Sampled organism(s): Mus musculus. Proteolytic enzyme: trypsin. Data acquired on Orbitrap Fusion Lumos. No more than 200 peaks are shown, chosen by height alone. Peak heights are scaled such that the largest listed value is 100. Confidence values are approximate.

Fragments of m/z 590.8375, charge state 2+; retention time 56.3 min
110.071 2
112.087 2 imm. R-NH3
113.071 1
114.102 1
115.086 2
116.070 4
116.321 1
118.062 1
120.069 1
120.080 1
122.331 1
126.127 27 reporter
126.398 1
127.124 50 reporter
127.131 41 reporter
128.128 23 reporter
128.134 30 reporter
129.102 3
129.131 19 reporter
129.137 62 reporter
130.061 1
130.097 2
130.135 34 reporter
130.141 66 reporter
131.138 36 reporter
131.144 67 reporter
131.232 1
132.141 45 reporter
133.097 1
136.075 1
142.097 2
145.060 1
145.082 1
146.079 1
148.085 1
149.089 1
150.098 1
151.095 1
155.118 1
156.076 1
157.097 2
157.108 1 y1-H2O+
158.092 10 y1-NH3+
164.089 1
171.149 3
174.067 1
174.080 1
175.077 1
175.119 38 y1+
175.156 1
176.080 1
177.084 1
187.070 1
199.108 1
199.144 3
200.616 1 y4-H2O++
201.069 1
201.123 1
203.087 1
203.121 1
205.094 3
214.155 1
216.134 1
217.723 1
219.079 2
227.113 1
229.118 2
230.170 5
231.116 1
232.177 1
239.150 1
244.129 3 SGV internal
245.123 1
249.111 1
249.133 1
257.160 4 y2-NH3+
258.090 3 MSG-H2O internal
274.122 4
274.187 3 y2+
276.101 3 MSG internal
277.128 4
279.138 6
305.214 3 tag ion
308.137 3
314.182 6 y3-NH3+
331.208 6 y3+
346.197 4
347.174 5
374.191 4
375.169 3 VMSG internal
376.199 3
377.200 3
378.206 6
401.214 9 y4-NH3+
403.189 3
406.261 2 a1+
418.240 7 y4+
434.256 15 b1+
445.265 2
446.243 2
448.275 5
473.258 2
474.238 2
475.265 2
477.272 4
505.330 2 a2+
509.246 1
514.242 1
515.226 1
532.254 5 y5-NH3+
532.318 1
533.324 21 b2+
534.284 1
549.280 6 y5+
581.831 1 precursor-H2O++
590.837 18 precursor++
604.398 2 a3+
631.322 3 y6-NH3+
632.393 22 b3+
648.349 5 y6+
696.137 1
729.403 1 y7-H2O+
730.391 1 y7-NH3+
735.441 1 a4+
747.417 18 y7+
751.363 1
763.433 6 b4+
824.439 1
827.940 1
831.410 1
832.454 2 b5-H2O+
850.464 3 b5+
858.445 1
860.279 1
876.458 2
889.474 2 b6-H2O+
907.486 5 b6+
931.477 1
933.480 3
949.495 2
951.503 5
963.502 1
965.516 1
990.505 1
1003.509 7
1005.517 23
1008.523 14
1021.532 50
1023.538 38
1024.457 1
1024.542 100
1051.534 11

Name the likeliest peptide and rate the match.
[+304.2071]-EVVMSGVR (almost certain, 99%)

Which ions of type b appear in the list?
b1, b2, b3, b4, b5 and b6.

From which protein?
Lysyl oxidase homolog 3 (Loxl3, Q9Z175), residues 485 to 492 (not unique: other genes encoding it, 1).

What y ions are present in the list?
y1, y2, y3, y4, y5, y6 and y7.